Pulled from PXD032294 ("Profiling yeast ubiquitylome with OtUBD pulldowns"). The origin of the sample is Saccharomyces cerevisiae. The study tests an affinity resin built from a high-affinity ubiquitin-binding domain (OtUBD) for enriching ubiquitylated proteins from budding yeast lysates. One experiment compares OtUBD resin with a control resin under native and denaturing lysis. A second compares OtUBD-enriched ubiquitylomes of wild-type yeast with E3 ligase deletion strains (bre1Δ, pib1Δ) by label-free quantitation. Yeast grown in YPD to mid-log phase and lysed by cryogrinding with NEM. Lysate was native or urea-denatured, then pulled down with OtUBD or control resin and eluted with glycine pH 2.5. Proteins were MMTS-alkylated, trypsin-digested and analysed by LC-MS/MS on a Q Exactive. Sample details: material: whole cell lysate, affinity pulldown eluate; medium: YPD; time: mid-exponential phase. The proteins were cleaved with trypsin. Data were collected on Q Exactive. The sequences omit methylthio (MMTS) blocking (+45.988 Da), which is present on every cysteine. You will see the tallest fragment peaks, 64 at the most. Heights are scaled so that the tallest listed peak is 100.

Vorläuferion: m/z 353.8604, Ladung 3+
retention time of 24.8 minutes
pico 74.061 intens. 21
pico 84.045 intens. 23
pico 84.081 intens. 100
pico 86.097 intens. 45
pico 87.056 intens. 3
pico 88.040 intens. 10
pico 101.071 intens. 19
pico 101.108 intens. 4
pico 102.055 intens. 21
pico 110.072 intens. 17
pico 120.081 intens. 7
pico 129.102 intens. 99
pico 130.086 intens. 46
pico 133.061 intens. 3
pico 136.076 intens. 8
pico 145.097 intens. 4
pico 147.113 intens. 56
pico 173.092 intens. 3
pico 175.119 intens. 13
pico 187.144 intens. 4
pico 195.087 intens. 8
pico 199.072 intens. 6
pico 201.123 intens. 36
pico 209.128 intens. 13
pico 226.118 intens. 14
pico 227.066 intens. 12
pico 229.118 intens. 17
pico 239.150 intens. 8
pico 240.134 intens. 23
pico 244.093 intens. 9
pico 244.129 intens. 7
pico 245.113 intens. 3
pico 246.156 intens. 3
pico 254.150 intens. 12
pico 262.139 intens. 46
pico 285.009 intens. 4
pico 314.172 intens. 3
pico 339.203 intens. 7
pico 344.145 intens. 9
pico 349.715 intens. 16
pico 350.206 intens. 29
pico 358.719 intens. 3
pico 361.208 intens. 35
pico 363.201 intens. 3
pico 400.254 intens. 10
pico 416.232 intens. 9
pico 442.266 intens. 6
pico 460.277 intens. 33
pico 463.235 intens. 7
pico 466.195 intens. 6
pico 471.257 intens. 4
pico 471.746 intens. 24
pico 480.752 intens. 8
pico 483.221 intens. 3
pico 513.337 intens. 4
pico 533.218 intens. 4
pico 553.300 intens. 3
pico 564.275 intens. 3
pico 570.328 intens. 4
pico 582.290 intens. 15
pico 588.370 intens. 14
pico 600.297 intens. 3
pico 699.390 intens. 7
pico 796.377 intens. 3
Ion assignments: 147.113 is y1 +K; 74.061 is y1++; 262.139 is y2 +D; 361.208 is y3 +V; 460.277 is y4 +V; 588.370 is y5 +K; 358.719 is y6++ +Q; 416.232 is y7++ +D; 480.752 is y8++ +E; 229.118 is b2 +VE; 344.145 is b3 +D; 600.297 is b5 +QK; 129.102 is y1-H2O; 130.086 is y1-NH3; 244.129 is y2-H2O; 245.113 is y2-NH3; 442.266 is y4-H2O; 349.715 is y6-H2O++; 350.206 is y6-NH3++; 471.746 is y8-H2O++; 582.290 is b5-H2O; 201.123 is a2; 244.093 is internal-DQ; 314.172 is internal-VVD; 471.257 is internal-DQKV; 84.045 is imm(E-H2O); 84.081 is imm(K-NH3); 88.040 is imm(D); 101.071 is imm(Q); 101.108 is imm(K); 102.055 is imm(E)
Interpretation: VEDQKVVDK - confident
Modifications: none; Chemical formula: C45H78N12O17; Precursor mass error: -1.3 ppm; Intensity explained: 73%; Backbone bonds with an ion: 8 of 8; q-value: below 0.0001; Order taken from the database: none